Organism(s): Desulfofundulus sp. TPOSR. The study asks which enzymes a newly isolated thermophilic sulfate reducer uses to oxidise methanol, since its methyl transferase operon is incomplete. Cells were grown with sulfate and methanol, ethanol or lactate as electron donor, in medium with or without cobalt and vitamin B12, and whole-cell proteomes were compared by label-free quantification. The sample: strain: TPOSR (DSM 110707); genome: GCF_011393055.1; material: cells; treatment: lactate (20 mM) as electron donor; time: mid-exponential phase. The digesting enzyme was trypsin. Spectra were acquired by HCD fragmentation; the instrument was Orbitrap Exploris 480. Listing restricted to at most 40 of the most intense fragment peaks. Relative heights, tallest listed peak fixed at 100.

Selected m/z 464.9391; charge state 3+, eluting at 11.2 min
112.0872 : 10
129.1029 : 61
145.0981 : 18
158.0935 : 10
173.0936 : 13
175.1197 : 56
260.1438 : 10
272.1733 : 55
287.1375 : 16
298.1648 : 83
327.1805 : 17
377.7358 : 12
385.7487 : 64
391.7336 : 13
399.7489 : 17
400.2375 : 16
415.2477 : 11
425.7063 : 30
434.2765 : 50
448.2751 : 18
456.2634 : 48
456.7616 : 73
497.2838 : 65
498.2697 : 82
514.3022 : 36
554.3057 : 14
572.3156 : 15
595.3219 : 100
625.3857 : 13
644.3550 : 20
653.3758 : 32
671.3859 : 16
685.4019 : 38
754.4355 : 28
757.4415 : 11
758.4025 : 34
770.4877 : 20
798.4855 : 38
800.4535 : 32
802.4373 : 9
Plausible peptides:
1) LSRKEALPPEPR - 0.90
Mods: none
Formula: C61H105N19O18
Matched intensity: 40%
Bonds covered: 5 of 11
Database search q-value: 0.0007
Measured neutral mass: 1391.795 Da
Residues whose order the peaks leave open: L1-A6, P9-E10
Peak annotations:
mz,ion
112.0872,imm(R-NH3)
158.0935,y1-NH3
175.1197,y1
272.1733,y2
298.1648,y5^2
399.7489,b7^2
448.2751,b8^2
498.2697,y4
595.3219,y5
685.4019,b6
770.4877,a7
798.4855,b7
Probable second peptide in the scan: TANFPPQR, charge 2, m/z 465.74; its peaks: b2 173.0936, b3 287.1375, y4 497.2838, y5 644.3550, y6 758.4025